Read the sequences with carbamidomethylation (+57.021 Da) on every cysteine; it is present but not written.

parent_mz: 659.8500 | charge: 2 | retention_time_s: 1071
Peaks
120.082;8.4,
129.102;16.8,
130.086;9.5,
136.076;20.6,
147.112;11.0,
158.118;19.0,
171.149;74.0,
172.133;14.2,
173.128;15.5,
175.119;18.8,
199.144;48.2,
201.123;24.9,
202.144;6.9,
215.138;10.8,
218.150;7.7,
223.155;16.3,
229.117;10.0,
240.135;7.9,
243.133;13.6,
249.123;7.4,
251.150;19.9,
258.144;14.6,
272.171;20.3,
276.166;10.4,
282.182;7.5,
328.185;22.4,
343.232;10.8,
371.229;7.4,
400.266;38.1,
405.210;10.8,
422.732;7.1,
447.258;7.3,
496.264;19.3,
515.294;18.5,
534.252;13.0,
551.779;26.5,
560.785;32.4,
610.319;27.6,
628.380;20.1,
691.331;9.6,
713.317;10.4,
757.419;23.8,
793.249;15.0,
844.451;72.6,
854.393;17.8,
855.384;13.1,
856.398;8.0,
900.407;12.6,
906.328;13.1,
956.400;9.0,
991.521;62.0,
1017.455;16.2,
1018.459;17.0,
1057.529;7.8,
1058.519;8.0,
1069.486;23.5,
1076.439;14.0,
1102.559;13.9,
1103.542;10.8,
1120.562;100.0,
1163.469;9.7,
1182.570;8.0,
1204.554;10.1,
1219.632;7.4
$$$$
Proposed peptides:
1. VVEFSELDKPR (prob. 99%)
Modified residues: none
Theoretical neutral mass: 1317.6929 Da
Bond coverage: 10 of 10
Protein match: Nucleolar MIF4G domain-containing protein 1 (NOM1, Q5C9Z4)
Organism: Homo sapiens
Precursor neutral mass: 1317.685 Da
Ion assignments: 120.082 imm F, 171.149 a2, 175.119 y1, 199.144 b2, 201.123 internal VE-CO, 215.138 internal EL-CO, 229.117 internal VE, 243.133 internal EL, 272.171 y2, 328.185 b3, 400.266 y3, 422.732 y7++, 496.264 y8++, 515.294 y4, 551.779 y9-H2O++, 560.785 y9++, 610.319 y10++, 628.380 y5, 691.331 b6, 757.419 y6, 844.451 y7, 991.521 y8, 1102.559 y9-H2O, 1103.542 y9-NH3, 1120.562 y9, 1219.632 y10

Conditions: Species sampled: Homo sapiens. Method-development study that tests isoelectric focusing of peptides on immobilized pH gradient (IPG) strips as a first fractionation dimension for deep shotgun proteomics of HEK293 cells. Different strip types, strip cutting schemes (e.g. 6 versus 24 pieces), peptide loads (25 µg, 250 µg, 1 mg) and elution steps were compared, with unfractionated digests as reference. Conditions of this sample: run type: fraction series; strain: HEK293; material: cells; fraction: 06. Peptides were generated by digestion with trypsin. The technique used to fragment the peptides was HCD.